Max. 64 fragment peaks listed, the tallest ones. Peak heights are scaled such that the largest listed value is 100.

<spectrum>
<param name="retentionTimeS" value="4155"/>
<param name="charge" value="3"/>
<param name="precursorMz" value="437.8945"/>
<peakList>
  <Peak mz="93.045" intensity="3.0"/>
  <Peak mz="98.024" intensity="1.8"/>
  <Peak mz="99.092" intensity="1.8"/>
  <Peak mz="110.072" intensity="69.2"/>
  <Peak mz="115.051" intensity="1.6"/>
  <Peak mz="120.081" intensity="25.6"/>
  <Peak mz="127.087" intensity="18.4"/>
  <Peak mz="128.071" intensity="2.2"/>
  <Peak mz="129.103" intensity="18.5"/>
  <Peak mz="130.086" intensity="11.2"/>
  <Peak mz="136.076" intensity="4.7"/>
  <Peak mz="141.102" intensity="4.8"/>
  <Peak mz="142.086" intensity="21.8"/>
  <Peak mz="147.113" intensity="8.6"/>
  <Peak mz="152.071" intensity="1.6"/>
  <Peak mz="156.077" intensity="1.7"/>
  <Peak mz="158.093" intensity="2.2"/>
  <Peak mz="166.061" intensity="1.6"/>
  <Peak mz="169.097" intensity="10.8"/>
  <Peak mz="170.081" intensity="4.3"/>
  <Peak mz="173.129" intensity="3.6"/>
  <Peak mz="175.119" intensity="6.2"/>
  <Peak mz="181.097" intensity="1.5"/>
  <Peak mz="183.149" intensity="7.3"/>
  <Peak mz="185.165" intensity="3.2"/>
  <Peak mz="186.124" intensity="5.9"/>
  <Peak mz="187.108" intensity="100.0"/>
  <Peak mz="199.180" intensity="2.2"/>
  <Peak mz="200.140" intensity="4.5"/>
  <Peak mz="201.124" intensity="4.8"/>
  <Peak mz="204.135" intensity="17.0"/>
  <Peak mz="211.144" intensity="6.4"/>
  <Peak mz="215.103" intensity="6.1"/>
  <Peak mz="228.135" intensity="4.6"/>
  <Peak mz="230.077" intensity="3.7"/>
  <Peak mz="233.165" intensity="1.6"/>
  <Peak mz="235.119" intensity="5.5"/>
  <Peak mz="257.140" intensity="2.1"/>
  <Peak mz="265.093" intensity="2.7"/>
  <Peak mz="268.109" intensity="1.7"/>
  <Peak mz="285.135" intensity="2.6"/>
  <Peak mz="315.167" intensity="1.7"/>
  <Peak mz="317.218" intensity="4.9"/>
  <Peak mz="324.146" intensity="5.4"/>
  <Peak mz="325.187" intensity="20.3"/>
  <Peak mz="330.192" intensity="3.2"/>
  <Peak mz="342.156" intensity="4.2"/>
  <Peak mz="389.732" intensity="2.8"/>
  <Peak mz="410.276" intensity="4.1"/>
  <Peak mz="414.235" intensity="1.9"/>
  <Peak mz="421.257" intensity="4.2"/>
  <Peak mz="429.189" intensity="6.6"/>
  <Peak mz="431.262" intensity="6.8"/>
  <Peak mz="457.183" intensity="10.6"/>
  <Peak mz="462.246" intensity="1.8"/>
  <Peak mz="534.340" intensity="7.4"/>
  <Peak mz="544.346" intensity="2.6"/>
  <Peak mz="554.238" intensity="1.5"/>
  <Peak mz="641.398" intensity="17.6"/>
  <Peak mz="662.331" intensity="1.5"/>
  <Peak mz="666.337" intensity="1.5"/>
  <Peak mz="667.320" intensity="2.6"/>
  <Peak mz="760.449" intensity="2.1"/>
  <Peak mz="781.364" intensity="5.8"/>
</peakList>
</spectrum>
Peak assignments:
- imm(H), 110.072
- imm(F), 120.081
- y1-H2O, 129.103
- y1-NH3, 130.086
- y1, 147.113
- internal-PI-CO, 183.149
- y2-H2O, 186.124
- a2, 187.108
- internal-IN-CO, 200.140
- y2, 204.135
- internal-PI, 211.144
- b2, 215.103
- internal-IN, 228.135
- internal-HP, 235.119
- internal-FH-CO, 257.140
- internal-FH, 285.135
- y3, 317.218
- internal-PIN, 325.187
- internal-GFH, 342.156
- y7(2+), 389.732
- y4-NH3, 414.235
- y4, 431.262
- internal-DGFH, 457.183
- internal-HPIN, 462.246
- y5, 544.346
- y6, 641.398
Peptide: DVDGFHPINIGK - high, 99%
From protein: Bifunctional protein FolD (folD, Q99V34) | Protein positions: 118-129 | Observed mass: 1310.662 Da | Order not shown by the fragments: D1-V2, D3-F5

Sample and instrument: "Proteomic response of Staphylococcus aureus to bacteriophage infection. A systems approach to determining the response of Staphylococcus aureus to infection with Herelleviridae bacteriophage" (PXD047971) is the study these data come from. This sample is of Staphylococcus aureus origin. The study asks how a phage-resistant clinical Staphylococcus aureus strain of sequence type 239 responds to infection with a Herelleviridae phage. Exponential cultures were either infected with phage vB_SauM-515A1 at MOI 10 or left uninfected for 30 min, in three biological replicates, and analysed by proteomics alongside transcriptomics. Sample details: strain: SA191REV (sequence type 239); material: cells; medium: LB. Enzyme used for proteolysis: trypsin. The data come from Q Exactive HF.